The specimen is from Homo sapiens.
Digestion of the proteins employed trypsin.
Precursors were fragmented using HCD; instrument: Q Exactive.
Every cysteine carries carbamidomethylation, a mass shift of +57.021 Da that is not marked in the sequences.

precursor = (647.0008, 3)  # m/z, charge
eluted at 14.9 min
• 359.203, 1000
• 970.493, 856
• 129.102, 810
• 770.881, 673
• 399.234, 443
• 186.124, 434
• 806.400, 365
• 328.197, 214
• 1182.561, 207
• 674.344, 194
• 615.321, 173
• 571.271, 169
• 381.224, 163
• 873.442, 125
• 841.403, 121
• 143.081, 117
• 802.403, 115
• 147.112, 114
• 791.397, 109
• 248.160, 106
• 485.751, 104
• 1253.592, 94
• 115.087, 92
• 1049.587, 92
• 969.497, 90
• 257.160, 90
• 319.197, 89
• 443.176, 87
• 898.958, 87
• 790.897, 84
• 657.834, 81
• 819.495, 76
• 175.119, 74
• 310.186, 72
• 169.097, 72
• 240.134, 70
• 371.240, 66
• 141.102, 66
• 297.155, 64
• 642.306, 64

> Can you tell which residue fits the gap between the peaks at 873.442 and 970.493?
The difference is 97.051, which corresponds to proline (P), residue mass 97.053.

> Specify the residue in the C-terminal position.
Arginine, R.

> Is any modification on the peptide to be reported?
Modifications to report: none.

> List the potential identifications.
AAGKAPESEKPAQSLDPSR - 99%

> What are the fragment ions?
a2 (115.09), int(AP-CO) (141.10), b2 (143.08), int(AP) (169.10), y1 (175.12), int(GK) (186.12), b6-NH3^2+ (240.13), int(AGK) (257.16), int(PAQ) (297.16), b4-H2O (310.19), b4 (328.20), y3 (359.20), a5 (371.24), b5-H2O (381.22), b5 (399.23), int(PESE) (443.18), y9^2+ (485.75), int(PESEK) (571.27), y12^2+ (657.83), y6 (674.34), y14^2+ (770.88), b16^2+ (790.90), b16^2+ isotope (791.40), y7 (802.40), y15^2+ (806.40), b9 (841.40), y8 (873.44), y17^2+ (898.96), b10 (969.50), y9 (970.49)

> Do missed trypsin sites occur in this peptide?
1, on the C-terminal side of K4.

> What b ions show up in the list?
b2, b4, b5, b9, b10 and b16.

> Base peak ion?
At m/z 359.203: y3, corresponding to the last 3 residues (PSR), charge 1+.

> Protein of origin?
Protein phosphatase 1 regulatory subunit 12C (PPP1R12C, Q9BZL4), residues 574 to 592.